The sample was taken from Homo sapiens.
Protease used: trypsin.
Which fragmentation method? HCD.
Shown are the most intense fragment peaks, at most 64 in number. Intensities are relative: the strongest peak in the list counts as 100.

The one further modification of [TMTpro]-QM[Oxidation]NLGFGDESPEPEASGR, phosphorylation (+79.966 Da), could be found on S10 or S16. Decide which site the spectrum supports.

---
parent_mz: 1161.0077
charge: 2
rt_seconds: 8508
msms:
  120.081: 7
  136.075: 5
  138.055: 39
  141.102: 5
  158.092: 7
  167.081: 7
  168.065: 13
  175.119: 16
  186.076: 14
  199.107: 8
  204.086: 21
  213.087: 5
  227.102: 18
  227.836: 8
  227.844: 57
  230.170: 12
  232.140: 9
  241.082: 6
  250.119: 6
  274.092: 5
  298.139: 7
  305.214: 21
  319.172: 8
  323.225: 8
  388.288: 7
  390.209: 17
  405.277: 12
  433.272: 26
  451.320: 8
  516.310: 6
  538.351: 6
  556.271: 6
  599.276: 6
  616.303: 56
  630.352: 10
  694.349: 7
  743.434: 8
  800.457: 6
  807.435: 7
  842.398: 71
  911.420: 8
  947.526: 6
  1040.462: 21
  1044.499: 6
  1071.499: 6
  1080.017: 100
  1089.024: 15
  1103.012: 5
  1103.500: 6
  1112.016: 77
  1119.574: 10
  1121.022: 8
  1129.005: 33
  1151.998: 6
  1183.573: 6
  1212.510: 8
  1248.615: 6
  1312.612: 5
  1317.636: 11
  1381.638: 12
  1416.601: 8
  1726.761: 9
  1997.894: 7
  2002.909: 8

Compatible with y4 at 390.209, y6 at 616.303 and y8 at 842.398: S10. Not compatible: S16. Site assignment: S10 ([TMTpro]-QM[Oxidation]NLGFGDES[Phospho]PEPEASGR).

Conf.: very strong, 99%
Matched peaks:
1112.02: p-H3PO4++
842.40: y8
616.30: y6
1129.01: p-CH4SO++
433.27: b1
1040.46: y10-H3PO4
305.21: whole tag
227.10: int. PE
390.21: y4
175.12: y1
405.28: a1
1381.64: b10-H3PO4
630.35: b3-CH4SO
1119.57: b8-CH4SO
232.14: y2
319.17: y3
199.11: int. PE-CO
1416.60: y14-H3PO4
911.42: y9-H3PO4
1212.51: y12-H3PO4
743.43: b4-CH4SO
298.14: int. PEA
807.44: b4
694.35: b3
120.08: Imm-F
158.09: y1-NH3
947.53: b6-CH4SO
800.46: b5-CH4SO
1183.57: b8
1248.62: b9-CH4SO
599.28: y6-NH3
516.31: b2-CH4SO
1152.00: p-H2O++
1312.61: b9